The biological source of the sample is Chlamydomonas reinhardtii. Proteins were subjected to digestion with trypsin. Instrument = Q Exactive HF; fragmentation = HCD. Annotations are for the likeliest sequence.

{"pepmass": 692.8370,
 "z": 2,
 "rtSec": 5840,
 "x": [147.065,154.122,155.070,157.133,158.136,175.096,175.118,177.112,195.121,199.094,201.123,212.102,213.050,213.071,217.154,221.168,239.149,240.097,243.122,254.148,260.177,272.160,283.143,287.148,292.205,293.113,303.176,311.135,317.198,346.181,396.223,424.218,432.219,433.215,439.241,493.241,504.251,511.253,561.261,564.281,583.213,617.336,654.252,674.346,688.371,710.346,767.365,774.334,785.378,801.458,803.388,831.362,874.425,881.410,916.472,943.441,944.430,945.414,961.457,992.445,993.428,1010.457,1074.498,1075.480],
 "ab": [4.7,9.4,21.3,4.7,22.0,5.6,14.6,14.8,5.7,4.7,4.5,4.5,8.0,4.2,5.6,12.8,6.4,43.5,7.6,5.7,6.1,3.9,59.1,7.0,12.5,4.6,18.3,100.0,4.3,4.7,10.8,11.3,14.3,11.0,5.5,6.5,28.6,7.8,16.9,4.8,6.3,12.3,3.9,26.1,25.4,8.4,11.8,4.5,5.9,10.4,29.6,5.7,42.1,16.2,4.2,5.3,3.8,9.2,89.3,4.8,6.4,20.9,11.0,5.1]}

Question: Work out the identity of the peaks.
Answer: 175.12 y1 +R; 303.18 y2 +Q; 432.22 y3 +E; 561.26 y4 +E; 674.35 y5 +L; 803.39 y6 +E; 874.43 y7 +A; 961.46 y8 +S; 240.10 b2 +[Gln->pyro-Glu]-QQ; 311.14 b3 +A; 424.22 b4 +L; 511.25 b5 +S; 785.38 y6-18; 943.44 y8-18; 944.43 y8-17; 493.24 b5-18; 564.28 b6-18; 212.10 a2; 283.14 a3; 396.22 a4; 201.12 int. LS; 254.15 int. ALS-18; 272.16 int. ALS

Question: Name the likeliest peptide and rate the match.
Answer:
1) [Gln->pyro-Glu]-QQALSAELEEQR, 99%